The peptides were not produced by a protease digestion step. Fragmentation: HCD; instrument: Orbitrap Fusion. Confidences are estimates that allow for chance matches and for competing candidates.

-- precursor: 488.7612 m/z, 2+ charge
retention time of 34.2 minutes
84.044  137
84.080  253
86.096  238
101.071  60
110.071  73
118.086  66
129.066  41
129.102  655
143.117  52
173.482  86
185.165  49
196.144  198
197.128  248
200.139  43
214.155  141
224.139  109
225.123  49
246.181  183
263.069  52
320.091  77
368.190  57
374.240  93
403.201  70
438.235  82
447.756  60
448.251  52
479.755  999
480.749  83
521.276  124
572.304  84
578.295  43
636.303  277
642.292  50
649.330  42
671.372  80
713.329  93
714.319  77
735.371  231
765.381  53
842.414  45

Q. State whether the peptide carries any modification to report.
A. The answer is yes: oxidation on M5.

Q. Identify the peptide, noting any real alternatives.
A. QLVDM(+15.99)GAKV, 99%

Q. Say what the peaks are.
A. 84.04 [imm(Q-NH3)] | 84.08 [imm(K-NH3)] | 86.10 [imm(L/I)] | 101.07 [a1] | 118.09 [y1] | 129.07 [internal-GA] | 200.14 [internal-AK] | 214.16 [a2] | 224.14 [b2-H2O] | 225.12 [b2-NH3] | 246.18 [y2] | 263.07 [internal-DM(+15.99)] | 320.09 [internal-DM(+15.99)G] | 368.19 [y7^2] | 374.24 [y4] | 438.24 [b4-H2O] | 479.76 [prec-H2O^2] | 521.28 [y5] | 572.30 [y6-CH4SO] | 636.30 [y6] | 642.29 [b6-H2O] | 671.37 [y7-CH4SO] | 713.33 [b7-H2O] | 714.32 [b7-NH3] | 735.37 [y7] | 842.41 [b8-NH3]

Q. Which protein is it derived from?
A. Microcephalin (MCPH1, Q8NEM0), residues 31 to 39.